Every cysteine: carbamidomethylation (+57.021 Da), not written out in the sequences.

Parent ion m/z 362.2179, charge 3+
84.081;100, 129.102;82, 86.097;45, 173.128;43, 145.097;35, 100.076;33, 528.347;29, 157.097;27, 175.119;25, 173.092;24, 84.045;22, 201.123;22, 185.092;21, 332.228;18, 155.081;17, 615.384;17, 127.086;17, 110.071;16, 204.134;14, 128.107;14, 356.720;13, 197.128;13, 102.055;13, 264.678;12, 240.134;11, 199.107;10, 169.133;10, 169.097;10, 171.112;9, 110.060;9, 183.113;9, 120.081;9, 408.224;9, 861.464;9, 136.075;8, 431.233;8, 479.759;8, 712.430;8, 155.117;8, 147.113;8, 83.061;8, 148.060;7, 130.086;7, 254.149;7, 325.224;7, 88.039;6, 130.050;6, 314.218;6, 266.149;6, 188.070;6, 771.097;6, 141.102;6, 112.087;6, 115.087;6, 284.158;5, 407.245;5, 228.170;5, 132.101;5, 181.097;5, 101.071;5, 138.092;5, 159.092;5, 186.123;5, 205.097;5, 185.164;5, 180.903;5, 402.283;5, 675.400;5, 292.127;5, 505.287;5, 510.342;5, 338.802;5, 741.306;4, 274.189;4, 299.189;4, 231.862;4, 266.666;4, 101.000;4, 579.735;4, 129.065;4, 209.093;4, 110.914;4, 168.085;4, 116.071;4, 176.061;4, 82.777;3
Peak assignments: 147.113 (y(1)), 204.134 (y(2)), 332.228 (y(3)), 528.347 (y(5)), 264.678 (y(5)(2+)), 615.384 (y(6)), 712.430 (y(7)), 356.720 (y(7)(2+)), 407.245 (y(8)(2+)), 173.092 (b(2)), 129.102 (y(1)-H2O), 130.086 (y(1)-NH3), 186.123 (y(2)-H2O), 314.218 (y(3)-H2O), 299.189 (y(6)-H2O(2+)), 155.081 (b(2)-H2O), 254.149 (b(3)-H2O), 145.097 (a(2)), 266.149 (internal SPV-H2O), 284.158 (internal SPV), 325.224 (internal PVK), 84.081 (Imm-K-NH3)
Top candidate: ATVTPSPVKGK (prob. 0.99)
Mods: none | Theoretical neutral mass: 1083.6288 Da | Share of listed intensity explained: 41% | Cleavages seen: 8 of 10 | Stretches of unproven order: A1-T2, P7-V8

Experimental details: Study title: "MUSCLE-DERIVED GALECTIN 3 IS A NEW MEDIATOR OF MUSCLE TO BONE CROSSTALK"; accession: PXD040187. The biological source of the sample is Mus musculus. The study asks whether galectin-3 released by differentiating or mechanically strained muscle cells acts as a myokine that impairs osteoblast differentiation. Proteomics covered secretomes of differentiating C2C12 myoblasts and lysates of MC-3T3 osteoblast progenitors differentiated for 0 or 3 days with or without recombinant galectin-3. Protease used: trypsin. The data come from Q Exactive.